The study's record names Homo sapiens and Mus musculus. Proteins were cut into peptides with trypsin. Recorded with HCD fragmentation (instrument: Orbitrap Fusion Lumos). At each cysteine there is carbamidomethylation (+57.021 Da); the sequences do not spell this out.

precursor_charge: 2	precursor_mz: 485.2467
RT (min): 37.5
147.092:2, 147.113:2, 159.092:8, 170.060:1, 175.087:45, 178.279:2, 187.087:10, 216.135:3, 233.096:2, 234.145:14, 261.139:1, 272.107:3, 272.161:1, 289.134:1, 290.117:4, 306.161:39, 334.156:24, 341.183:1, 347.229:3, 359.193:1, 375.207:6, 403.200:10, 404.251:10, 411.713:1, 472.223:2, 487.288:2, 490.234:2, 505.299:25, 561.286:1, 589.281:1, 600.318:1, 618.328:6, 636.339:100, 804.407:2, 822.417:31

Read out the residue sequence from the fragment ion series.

Since the precursor at m/z 485.2467 has charge 2+, its neutral mass is 968.479 Da.

The y series goes from the C-terminus, and its starting value is water plus a proton (19.018):
y1 147.113: +128.095 = K
y2 234.145: +87.032 = S
y3 347.229: +113.084 = L/I
y4 404.251: +57.022 = G
y5 505.299: +101.048 = T
y6 636.339: +131.040 = M
y7 822.417: +186.078 = W
Subtract the last y ion from the whole peptide (MH+): 147.07 = F

The peptide matched here is FWMTGLSK; its mass is calculated as 968.479 Da. The steps do not tell L from I, so the letters chosen there are not shown by the ladders.

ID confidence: firm
Fragment assignments: 147.113 (y1); 159.092 (Imm-W); 216.135 (y2-H2O); 233.096 (int. MT); 234.145 (y2); 272.107 (int. MTG-H2O); 272.161 (int. TGL); 290.117 (int. MTG); 306.161 (a2); 334.156 (b2); 347.229 (y3); 359.193 (int. TGLS); 403.200 (y7-NH3²⁺); 404.251 (y4); 411.713 (y7²⁺); 487.288 (y5-H2O); 505.299 (y5); 618.328 (y6-H2O); 636.339 (y6); 804.407 (y7-H2O); 822.417 (y7)